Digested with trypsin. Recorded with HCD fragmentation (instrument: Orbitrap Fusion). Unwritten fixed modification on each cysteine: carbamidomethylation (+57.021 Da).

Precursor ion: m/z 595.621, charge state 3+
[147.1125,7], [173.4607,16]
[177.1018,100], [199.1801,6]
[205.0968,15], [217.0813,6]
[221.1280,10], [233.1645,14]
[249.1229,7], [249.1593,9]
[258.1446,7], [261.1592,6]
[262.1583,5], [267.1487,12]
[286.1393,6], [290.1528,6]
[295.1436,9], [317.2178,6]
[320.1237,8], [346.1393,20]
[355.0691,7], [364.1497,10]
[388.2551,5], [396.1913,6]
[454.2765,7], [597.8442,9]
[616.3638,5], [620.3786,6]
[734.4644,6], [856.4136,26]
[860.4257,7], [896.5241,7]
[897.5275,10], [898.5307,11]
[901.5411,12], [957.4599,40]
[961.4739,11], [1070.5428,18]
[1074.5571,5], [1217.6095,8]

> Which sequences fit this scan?
1. GFDTFFLTGTDEHGLK (confidence 99%)

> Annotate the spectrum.
a(2)+ at 177.10; y(9)+ at 957.46; y(8)+ at 856.41; internal-FDT-H2O at 346.14; y(10)+ at 1070.54; b(2)+ at 205.10; internal-FL-CO at 233.16; internal-FF-CO at 267.15; internal-FDT at 364.15; internal-TF-CO at 221.13; internal-FF at 295.14; y(11)+ at 1217.61; b(3)+ at 320.12; y(1)+ at 147.11; y(4)+ at 454.28; internal-TF at 249.12; internal-TFF at 396.19; y(3)+ at 317.22; internal-FL at 261.16; internal-DT at 217.08

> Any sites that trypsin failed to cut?
None.

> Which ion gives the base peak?
Ion a(2)+ is the peak at m/z 177.1018: the first 2 residues (GF), charge 1+, minus CO.

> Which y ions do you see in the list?
y1, y3, y4, y8, y9, y10 and y11.

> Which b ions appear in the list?
b2 and b3.